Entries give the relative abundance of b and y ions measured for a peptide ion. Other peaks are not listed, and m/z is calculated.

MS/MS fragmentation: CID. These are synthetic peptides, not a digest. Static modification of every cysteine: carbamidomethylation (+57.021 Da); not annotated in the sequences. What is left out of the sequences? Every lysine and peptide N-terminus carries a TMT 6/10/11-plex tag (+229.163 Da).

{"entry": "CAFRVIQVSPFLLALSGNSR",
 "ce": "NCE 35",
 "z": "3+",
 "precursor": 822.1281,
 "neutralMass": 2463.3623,
 "masses": [376.194,382.707,390.201,433.215,461.238,488.784,520.247,539.306,552.813,587.833,602.347,608.306,631.349,633.331,645.863,680.883,694.390,704.369,744.912,764.407,767.924,801.454,824.466,850.988,881.008,916.526,929.039,930.537,973.068,976.560,1002.573,1016.584,1038.092,1045.095,1077.605,1102.117,1104.619,1145.633,1174.658,1203.687,1261.690,1290.719,1360.758,1488.817],
 "heights": [36.0,16.0,8.0,16.0,8.0,16.0,28.0,12.0,68.0,8.0,44.0,12.0,16.0,48.0,96.0,12.0,16.0,80.0,16.0,16.0,84.0,72.0,40.0,16.0,100.0,100.0,12.0,44.0,20.0,8.0,16.0,24.0,28.0,12.0,20.0,4.0,12.0,24.0,76.0,16.0,32.0,20.0,8.0,8.0],
 "label": ["y3","b4++","b1","y4","b2","b6++","y5","y10++","b7++","y11++","b8++","b3","y12++","y6","b9++","y13++","b10++","y7","y14++","b4","b11++","y15++","b12++","y16++","b13++","b14++","y17++","y9","b15++","b6","y18++","b16++","y19++","b17++","y10","b18++","b7","b19++","y11","b8","y12","b9","y13","y14"]}

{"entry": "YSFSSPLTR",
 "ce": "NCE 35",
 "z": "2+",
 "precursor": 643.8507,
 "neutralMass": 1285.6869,
 "masses": [276.167,389.251,393.234,480.266,486.303,573.336,627.334,660.367,714.366,801.398,807.436,894.468,898.451,1011.535,1112.583],
 "heights": [4.0,2.0,55.0,25.0,25.0,16.0,40.0,25.0,33.0,93.0,32.0,100.0,1.0,46.0,40.0],
 "label": ["y2","y3","b1","b2","y4","y5","b3","y6","b4","b5","y7","y8","b6","b7","b8"]}

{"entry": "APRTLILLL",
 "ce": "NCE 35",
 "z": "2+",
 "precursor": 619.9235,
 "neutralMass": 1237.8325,
 "masses": [245.186,301.207,328.208,358.270,384.750,441.292,469.823,471.354,497.834,554.361,584.438,655.409,768.493,881.577,938.640,994.661,1107.745],
 "heights": [4.0,7.0,3.0,20.0,5.0,21.0,1.0,1.0,82.0,80.0,16.0,8.0,4.0,100.0,17.0,22.0,3.0],
 "label": ["y2","b1","b4++","y3","b5++","b6++","y8++","y4","b7++","b3","y5","b4","b5","b6","y8","b7","b8"]}

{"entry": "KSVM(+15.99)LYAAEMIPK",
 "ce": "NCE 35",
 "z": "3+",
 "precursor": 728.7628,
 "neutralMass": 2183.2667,
 "masses": [337.734,376.276,387.268,460.786,473.328,517.328,586.413,587.428,598.859,632.862,634.378,669.896,674.460,706.380,717.453,734.418,773.529,799.938,846.496,856.480,905.006,917.533,920.564,988.570,1033.648,1151.633],
 "heights": [1.0,12.0,2.0,4.0,100.0,7.0,18.0,8.0,15.0,1.0,33.0,21.0,1.0,2.0,12.0,31.0,2.0,90.0,10.0,83.0,1.0,10.0,3.0,5.0,1.0,2.0],
 "label": ["b2++","y1","b3++","b4++","y2","b5++","y3","b1","b6++","y9++","b7++","b8++","b2","y10++","y4","b9++","b3","b10++","y5","b11++","b12++","y6","b4","y7","b5","y8"]}